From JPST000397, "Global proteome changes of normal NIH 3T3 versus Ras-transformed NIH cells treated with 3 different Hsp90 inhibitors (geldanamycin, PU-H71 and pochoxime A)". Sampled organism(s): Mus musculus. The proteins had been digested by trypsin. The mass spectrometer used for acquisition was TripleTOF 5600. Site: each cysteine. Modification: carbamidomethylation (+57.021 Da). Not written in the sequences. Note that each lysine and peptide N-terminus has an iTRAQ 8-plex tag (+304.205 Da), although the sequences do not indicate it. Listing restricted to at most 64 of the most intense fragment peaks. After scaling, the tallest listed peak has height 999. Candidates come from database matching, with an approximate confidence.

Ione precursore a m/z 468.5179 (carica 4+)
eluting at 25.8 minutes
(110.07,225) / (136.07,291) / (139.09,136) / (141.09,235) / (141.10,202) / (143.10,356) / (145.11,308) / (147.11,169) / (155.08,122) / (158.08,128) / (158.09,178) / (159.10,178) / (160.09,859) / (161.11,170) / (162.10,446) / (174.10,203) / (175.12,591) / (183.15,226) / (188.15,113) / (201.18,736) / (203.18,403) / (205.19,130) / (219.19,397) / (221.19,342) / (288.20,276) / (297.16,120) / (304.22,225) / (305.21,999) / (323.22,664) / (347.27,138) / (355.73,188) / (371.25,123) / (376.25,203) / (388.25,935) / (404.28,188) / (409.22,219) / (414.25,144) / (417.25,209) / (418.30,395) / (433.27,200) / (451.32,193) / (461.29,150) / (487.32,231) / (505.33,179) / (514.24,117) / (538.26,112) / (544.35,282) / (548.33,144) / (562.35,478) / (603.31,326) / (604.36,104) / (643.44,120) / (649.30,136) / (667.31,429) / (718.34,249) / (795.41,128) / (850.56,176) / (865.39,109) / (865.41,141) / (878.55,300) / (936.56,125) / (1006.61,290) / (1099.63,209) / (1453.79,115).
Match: LSGPLKEEYAR (high)
Mods: only the fixed ones; Error: -18.6 ppm; Matched intensity: 22%; Bonds covered: 7 of 10; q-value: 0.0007; Observed mass: 1870.042 Da
Fragment assignments: 175.12 is y1; 409.22 is y3; 538.26 is y4; 667.31 is y5; 1453.79 is y10; 418.30 is b1; 505.33 is b2; 562.35 is b3; 158.09 is y1-NH3; 649.30 is y5-H2O; 487.32 is b2-H2O; 544.35 is b3-H2O; 643.44 is int PLK; 136.07 is imm. Y